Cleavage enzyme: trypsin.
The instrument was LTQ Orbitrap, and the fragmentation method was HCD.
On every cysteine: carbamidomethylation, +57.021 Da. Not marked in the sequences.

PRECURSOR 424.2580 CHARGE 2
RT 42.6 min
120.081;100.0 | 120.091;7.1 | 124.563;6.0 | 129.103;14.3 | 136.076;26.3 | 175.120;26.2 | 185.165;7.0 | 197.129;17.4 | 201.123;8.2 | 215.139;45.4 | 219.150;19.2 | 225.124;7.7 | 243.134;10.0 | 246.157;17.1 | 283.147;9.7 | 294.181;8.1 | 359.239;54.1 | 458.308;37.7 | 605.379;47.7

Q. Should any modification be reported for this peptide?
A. None to report.

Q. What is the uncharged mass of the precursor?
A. (m/z − 1.00728) × 2 = 846.501 Da.

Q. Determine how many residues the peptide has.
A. Peptide length = 7 residues.

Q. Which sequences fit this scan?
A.
1. ELFVLAR (prob. 99%)

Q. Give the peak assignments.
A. immonium F 120.081, y1 175.120, a2 215.139, b2-H2O 225.124, b2 243.134, y2 246.157, y3 359.239, y4 458.308, y5 605.379

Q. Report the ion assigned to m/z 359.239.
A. What appears at m/z 359.239 is y3, namely the last 3 residues (LAR), charge 1+.

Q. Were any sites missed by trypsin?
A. None.

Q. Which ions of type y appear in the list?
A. y1, y2, y3, y4 and y5.